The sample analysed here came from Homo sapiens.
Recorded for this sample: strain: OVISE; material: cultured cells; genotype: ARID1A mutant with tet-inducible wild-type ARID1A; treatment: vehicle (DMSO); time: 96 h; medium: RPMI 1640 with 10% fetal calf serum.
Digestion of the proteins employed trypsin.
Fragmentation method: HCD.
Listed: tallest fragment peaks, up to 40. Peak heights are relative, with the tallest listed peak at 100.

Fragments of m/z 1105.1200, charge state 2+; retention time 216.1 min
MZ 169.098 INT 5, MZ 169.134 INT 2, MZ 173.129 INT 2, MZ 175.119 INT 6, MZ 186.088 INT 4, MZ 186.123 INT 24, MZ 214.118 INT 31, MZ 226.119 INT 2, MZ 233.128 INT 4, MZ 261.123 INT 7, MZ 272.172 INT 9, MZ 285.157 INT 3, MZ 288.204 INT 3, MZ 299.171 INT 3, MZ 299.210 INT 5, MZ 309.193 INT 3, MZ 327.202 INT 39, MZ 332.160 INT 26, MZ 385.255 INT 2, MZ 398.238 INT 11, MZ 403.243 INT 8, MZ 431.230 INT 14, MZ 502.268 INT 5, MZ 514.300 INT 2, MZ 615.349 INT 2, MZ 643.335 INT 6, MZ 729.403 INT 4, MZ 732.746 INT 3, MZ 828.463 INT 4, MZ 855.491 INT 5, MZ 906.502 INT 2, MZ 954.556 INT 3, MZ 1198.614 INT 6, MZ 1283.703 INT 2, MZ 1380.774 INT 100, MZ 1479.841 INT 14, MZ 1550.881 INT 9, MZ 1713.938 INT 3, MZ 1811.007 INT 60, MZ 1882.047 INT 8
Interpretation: NVLAPYAVPSELVLVEEIPR with an M+1 precursor
Certainty: probable
Not ruled out: none
Formula: C102H166N24O30 | Explained intensity: 90% | Bonds covered: 15 of 19 | Source protein: Malonate--CoA ligase ACSF3, mitochondrial (ACSF3, Q4G176) | Location: 539-558 | Protein's organism: Homo sapiens | Precursor neutral mass: 2208.225 Da (M+1 peak) | Order not fixed by the main ion series: N1-V2, S10-L12, L14-V15
Matched peaks: 169.10 = internal-AP | 175.12 = y1 | 186.12 = a2 | 214.12 = b2 | 233.13 = internal-PY-CO | 261.12 = internal-PY | 272.17 = y2 | 299.21 = a3 | 309.19 = b3-H2O | 327.20 = b3 | 332.16 = internal-APY | 385.26 = y3 | 398.24 = b4 | 431.23 = internal-PYAV | 514.30 = y4 | 643.34 = y5 | 729.40 = b7 | 828.46 = b8 | 855.49 = y7 | 954.56 = y8 | 1283.70 = y11 | 1380.77 = y12 | 1479.84 = y13 | 1550.88 = y14 | 1713.94 = y15 | 1811.01 = y16 | 1882.05 = y17